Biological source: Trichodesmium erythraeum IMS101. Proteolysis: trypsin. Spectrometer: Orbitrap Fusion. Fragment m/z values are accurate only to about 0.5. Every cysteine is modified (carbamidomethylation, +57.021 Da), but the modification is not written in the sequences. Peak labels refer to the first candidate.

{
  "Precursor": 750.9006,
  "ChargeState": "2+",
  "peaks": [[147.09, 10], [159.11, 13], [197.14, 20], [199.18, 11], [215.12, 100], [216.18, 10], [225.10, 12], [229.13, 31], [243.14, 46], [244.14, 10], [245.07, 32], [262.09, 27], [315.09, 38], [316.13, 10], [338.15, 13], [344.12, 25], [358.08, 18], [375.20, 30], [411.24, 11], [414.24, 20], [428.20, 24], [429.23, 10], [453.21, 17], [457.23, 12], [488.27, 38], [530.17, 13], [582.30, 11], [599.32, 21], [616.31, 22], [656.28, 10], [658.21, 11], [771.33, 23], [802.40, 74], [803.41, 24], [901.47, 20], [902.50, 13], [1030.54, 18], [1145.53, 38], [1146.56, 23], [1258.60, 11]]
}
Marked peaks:
| m/z | ion |
|---|---|
| 147.09 | y1 +K |
| 262.09 | y2 +D |
| 375.20 | y3 +I |
| 488.27 | y4 +I |
| 616.31 | y5 +Q |
| 802.40 | y6 +W |
| 901.47 | y7 +V |
| 1030.54 | y8 +E |
| 1145.53 | y9 +D |
| 1258.60 | y10 +I |
| 243.14 | b2 +EL |
| 245.07 | y2-NH3 |
| 358.08 | y3-NH3 |
| 599.32 | y5-NH3 |
| 225.10 | b2-H2O |
| 338.15 | b3-H2O |
| 453.21 | b4-H2O |
| 582.30 | b5-H2O |
| 215.12 | a2 |
| 159.11 | W immonium |
| 803.41 | y6 iso1 |
| 902.50 | y7 iso1 |
| 1146.56 | y9 iso1 |
Candidates, best first:
1) ELIDEVWQIIDK (prob. 0.99)
Bond coverage: 10 of 11
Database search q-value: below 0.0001
Order taken from the database: E1-L2